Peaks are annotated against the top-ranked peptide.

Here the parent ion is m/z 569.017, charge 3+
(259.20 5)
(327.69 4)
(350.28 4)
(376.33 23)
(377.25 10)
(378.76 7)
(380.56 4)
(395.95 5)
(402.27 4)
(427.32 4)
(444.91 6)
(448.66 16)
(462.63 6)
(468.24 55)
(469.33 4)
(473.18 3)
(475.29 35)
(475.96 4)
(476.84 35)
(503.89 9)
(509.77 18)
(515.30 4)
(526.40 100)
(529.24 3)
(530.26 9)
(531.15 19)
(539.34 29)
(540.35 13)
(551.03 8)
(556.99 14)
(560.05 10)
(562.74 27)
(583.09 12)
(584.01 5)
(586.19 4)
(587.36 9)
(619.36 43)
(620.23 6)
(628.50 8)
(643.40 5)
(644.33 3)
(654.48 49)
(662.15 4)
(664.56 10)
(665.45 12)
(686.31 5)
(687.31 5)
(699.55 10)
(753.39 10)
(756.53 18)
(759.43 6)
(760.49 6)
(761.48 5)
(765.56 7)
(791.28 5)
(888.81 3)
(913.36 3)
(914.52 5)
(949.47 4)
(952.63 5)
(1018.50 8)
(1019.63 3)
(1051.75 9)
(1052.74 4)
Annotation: y4 at 468.24 | y5 at 654.48 | y6 at 753.39 | y8++ at 475.29 | y9++ at 503.89 | y10++ at 539.34 | b4 at 628.50 | b5 at 699.55 | b6 at 756.53 | b8 at 952.63 | b8++ at 476.84 | b9 at 1051.75 | b9++ at 526.40 | b10++ at 619.36 | a2 at 402.27 | y4 isotope at 469.33 | b9 isotope at 1052.74
Call: (tmt)-SLVVAGPVVWPPVR
ID confidence: 99%
Alternatives: none found
Formula: C79[13C]4H134N19[15N]O18
Explained intensity: 54%
Bond coverage: 6 of 13
Protein match: DNA2/NAM7 helicase helicase domain-containing protein (PAPYR_4794, A0ABQ8UPK2)
Protein's organism: Paratrimastix pyriformis
Order taken from the database: S1-V4, P7-V8, P11-R14

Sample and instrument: organism=Paratrimastix pyriformis. The sample: material: cells; tmt channels: differential centrifugation subcellular fractions (LOPIT). enzyme=trypsin. Note that the data were acquired on Orbitrap Fusion with CID fragmentation. Fragments were measured at unit resolution, so match them within 0.5 m/z.